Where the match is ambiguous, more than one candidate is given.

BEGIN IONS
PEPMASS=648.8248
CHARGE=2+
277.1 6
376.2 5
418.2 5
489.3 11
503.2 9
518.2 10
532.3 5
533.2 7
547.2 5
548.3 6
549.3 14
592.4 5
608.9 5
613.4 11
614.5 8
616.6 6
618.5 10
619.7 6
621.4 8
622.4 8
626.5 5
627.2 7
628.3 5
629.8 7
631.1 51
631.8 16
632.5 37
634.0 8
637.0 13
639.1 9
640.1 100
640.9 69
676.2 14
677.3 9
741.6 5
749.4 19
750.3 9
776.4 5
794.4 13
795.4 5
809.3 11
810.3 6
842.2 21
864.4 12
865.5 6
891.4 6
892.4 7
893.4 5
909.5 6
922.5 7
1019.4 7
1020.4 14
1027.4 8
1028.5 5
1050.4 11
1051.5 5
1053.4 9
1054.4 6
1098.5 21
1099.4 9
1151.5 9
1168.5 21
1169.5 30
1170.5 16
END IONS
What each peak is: 503.2 = b5 | 518.2 = y5 | 631.1 = y6 | 640.1 = p-H2O(2+) | 776.4 = y7-H2O | 794.4 = y7 | 795.4 = y7 13C | 864.4 = a8 | 891.4 = y8-H2O | 909.5 = y8 | 1053.4 = y10 | 1054.4 = y10 13C | 1151.5 = y11-NH3 | 1168.5 = y11
Peptide call: KDGSDYILNGSK
P(correct): 0.99
Explained intensity: 32%
Order taken from the database: G3-S4, L8-K12

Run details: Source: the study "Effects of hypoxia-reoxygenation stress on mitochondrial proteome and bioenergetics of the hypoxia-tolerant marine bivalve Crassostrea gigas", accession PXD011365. The specimen is from Magallana gigas. The sample: material: gill mitochondria; extract: phosphoprotein-enriched mitochondrial proteins. The protease here was trypsin. Fragment tolerance: 0.5 m/z.